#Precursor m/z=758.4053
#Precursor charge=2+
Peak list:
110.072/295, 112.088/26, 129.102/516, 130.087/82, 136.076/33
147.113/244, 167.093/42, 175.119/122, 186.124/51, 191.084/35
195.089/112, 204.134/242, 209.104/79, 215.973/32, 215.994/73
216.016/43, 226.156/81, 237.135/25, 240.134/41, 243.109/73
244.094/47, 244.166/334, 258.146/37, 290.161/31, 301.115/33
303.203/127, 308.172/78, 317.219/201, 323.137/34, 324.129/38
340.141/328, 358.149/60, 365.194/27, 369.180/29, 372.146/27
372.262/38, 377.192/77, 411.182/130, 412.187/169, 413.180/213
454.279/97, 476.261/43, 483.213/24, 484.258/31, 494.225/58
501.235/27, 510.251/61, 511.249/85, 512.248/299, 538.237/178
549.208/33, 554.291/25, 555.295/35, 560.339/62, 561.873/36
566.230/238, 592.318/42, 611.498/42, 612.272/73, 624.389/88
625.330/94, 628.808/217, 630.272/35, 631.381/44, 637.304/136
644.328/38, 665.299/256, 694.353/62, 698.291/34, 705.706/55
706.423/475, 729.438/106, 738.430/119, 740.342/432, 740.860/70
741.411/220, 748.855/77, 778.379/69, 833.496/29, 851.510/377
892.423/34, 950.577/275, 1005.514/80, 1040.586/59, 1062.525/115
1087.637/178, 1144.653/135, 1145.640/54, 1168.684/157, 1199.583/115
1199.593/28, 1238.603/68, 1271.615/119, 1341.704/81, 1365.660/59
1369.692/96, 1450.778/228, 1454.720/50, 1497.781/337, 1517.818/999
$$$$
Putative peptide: AGNEGHVLNLGHGIK
Match probability: 99%
Competing matches: none
Mods: none
Elemental formula: C65H106N22O20
Calculated monoisotopic mass: 1514.7954 Da
Bonds covered: 12 of 14
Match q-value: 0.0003
Protein: Uroporphyrinogen decarboxylase (LOC100822473, I1H5Q1)
Precursor neutral mass: 1514.796 Da
Stretches of unproven order: A1-N3
Peak identities: y1 147.113, y3 317.219, y4 454.279, y6 624.389, y7 738.430, y8 851.510, y9 950.577, y10 1087.637, y11 1144.653, b3 243.109, b4 372.146, b6 566.230, b7 665.299, b8 778.379, b9 892.423, b10 1005.514, b11 1062.525, b12 1199.593, b13^2 628.808, b14 1369.692, y1-H2O 129.102, y1-NH3 130.087, b6-NH3 549.208, b13-H2O 1238.603, a6 538.237, a7 637.304, a14 1341.704, int(GNE) 301.115, int(LGH) 308.172, int(EGH) 324.129, int(LGHG) 365.194, imm H 110.072

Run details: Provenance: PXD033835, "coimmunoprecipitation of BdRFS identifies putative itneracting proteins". Source organism: Brachypodium distachyon. The proteins underwent trypsin digestion. MS instrument: Q Exactive HF. Where isotope peaks gave a fragment's charge, it was converted to its singly charged m/z.